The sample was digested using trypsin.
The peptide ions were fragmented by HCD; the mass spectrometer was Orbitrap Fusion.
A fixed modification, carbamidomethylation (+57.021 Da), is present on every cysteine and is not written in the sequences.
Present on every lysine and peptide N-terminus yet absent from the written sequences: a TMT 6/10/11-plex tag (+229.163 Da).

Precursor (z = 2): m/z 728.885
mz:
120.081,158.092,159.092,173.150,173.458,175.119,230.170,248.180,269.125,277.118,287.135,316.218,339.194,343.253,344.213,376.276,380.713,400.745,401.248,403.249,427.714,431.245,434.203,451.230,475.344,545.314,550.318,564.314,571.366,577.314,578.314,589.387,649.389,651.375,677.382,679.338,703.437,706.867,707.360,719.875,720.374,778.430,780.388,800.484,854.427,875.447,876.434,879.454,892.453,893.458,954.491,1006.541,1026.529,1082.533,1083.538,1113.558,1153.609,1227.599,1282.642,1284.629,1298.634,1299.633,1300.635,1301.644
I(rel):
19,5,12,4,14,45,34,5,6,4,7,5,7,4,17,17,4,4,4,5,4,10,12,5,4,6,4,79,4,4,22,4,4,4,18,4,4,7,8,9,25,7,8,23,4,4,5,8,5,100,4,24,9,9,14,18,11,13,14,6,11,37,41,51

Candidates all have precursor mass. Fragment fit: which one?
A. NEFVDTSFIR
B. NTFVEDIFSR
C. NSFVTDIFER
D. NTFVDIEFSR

Best fit: C

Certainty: 99%
Fragment matches: {"175.12": "y1", "451.23": "y3", "564.31": "y4", "679.34": "y5", "780.39": "y6", "879.45": "y7", "1026.53": "y8", "1113.56": "y9", "344.21": "b1", "431.25": "b2", "578.31": "b3", "677.38": "b4", "778.43": "b5", "893.46": "b6", "1006.54": "b7", "1153.61": "b8", "1282.64": "b9", "158.09": "y1-17", "287.14": "y2-17", "434.20": "y3-17", "875.45": "b6-18", "876.43": "b6-17", "316.22": "a1", "403.25": "a2", "550.32": "a3", "649.39": "a4", "719.88": "precursor-18^2+", "720.37": "precursor-17^2+", "277.12": "internal-FE", "120.08": "Imm-F", "230.17": "cleaved tag"}